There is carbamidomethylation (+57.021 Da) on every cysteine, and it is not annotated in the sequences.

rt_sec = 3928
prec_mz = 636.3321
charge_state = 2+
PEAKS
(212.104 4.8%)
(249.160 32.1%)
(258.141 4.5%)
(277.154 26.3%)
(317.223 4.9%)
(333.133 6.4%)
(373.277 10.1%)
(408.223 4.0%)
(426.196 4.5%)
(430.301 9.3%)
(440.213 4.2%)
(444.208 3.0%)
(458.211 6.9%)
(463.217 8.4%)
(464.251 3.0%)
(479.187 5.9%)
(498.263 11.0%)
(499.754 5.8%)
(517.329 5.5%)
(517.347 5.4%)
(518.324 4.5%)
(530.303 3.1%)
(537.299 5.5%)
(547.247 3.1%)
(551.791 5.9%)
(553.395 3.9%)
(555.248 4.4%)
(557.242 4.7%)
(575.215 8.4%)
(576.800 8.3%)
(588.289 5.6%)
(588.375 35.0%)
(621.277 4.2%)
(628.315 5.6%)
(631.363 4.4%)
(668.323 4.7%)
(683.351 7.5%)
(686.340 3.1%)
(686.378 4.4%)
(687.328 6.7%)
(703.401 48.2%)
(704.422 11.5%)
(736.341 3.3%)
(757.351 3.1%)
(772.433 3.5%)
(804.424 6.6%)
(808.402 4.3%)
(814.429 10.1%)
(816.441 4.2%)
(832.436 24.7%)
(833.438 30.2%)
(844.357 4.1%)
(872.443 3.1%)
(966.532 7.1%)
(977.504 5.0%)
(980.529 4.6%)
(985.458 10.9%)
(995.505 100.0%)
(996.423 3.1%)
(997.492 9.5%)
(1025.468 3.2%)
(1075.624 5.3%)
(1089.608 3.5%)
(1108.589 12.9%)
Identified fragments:
  373.277 y3+
  430.301 y4+
  517.329 y5+
  588.375 y6+
  703.401 y7+
  832.436 y8+
  995.505 y9+
  498.263 y9++
  1108.589 y10+
  277.154 b2+
  440.213 b3+
  686.378 y7-NH3+
  814.429 y8-H2O+
  977.504 y9-H2O+
  249.160 a2+
Rank 1: YLYEN(+0.98)ASGLLK
Match confidence: 0.99
PTMs: deamidation on N5 | Precursor mass error: +4.0 ppm | Organism: Flavobacterium johnsoniae | Observed mass: 1270.650 Da | Residues the ladder does not order: L9-K11

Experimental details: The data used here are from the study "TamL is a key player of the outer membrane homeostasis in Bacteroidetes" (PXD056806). The specimen is from Flavobacterium johnsoniae. Conditions of this sample: medium: CYE medium. Enzyme used for proteolysis: trypsin. Instrument | timsTOF Pro.